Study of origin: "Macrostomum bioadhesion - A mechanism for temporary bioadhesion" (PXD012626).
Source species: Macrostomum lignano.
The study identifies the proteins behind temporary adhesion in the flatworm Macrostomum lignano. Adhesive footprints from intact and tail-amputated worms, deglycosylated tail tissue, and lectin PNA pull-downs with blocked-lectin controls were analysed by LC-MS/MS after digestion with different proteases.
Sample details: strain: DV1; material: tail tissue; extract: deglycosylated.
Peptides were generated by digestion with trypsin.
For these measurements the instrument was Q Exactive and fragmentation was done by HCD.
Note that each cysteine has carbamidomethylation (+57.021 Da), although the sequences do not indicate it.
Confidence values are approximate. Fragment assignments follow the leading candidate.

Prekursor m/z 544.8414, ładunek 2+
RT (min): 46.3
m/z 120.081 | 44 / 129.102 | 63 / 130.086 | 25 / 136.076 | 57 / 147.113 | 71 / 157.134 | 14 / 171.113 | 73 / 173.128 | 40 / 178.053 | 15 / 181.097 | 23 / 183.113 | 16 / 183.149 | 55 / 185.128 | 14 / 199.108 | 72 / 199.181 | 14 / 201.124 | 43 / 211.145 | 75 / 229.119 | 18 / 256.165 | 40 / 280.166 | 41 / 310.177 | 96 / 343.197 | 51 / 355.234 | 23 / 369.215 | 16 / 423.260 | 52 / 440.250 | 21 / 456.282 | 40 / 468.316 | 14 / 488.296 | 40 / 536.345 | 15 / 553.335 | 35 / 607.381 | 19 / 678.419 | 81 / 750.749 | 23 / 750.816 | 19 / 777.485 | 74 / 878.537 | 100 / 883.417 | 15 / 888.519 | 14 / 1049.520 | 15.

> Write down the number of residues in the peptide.
Peptide length = 10 residues.

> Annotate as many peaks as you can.
878.537: y8 | 310.177: y2 | 678.419: y6 | 211.145: b2 | 777.485: y7 | 171.113: int. VA | 199.108: int. PT | 147.113: y1 | 129.102: y1-H2O | 136.076: imm. Y | 183.149: a2 | 423.260: y3 | 343.197: int. TVAA | 201.124: int. TV | 173.128: int. TV-CO | 488.296: y9++ | 256.165: int. AAI | 553.335: b6 | 130.086: y1-NH3 | 181.097: int. PT-H2O | 355.234: int. VAAI | 440.250: int. PTVAA | 607.381: y5 | 183.113: int. TV-H2O | 369.215: int. PTVA | 536.345: y4 | 157.134: int. AI-CO | 185.128: int. AI

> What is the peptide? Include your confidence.
LPTVAAIIYK
Chance of being right: 0.99

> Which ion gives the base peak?
m/z 878.537 represents y8, namely the last 8 residues (TVAAIIYK), charge 1+.

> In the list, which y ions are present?
y1, y2, y3, y4, y5, y6, y7, y8 and y9.

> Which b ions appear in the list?
b2 and b6.